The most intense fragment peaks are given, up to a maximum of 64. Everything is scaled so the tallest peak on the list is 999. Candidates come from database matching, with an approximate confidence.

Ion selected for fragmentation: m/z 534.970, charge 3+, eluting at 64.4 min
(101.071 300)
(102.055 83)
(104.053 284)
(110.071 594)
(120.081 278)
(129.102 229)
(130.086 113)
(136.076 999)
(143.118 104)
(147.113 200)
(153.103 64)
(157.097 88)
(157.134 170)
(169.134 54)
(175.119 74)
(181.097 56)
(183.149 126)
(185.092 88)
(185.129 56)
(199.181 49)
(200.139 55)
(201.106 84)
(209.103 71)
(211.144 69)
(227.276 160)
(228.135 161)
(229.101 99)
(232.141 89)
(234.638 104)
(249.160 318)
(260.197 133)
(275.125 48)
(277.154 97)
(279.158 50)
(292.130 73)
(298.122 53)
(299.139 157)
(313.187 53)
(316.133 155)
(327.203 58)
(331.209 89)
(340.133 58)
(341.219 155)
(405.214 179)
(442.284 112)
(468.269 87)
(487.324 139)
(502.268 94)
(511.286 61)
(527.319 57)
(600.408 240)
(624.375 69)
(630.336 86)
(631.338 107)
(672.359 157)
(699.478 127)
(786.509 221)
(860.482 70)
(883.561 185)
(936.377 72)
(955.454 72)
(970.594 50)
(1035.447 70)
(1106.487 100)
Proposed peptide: LYQPMSPSVLNLIK (prob. 99%)
Chemical formula: C74H123N17O20S
Calculated monoisotopic mass: 1601.8851 Da
Share of listed intensity explained: 52%
Backbone bonds with an ion: 11 of 13
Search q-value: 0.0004
Termini: one end was not made by the enzyme
Fragment ions: 147.113: y_1, 260.197: y_2, 487.324: y_4, 600.408: y_5, 699.478: y_6, 786.509: y_7, 883.561: y_8, 442.284: y_8^2, 970.594: y_9, 277.154: b_2, 405.214: b_3, 502.268: b_4, 129.102: y_1-H2O, 130.086: y_1-NH3, 249.160: a_2, 298.122: int. PMS-H2O, 316.133: int. PMS, 327.203: int. VLN, 341.219: int. LNL, 511.286: int. PSVLN, 624.375: int. PSVLNL, 101.071: imm. Q, 104.053: imm. M, 136.076: imm. Y

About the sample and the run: Protease for the digest: trypsin. Note that fragmentation was by HCD.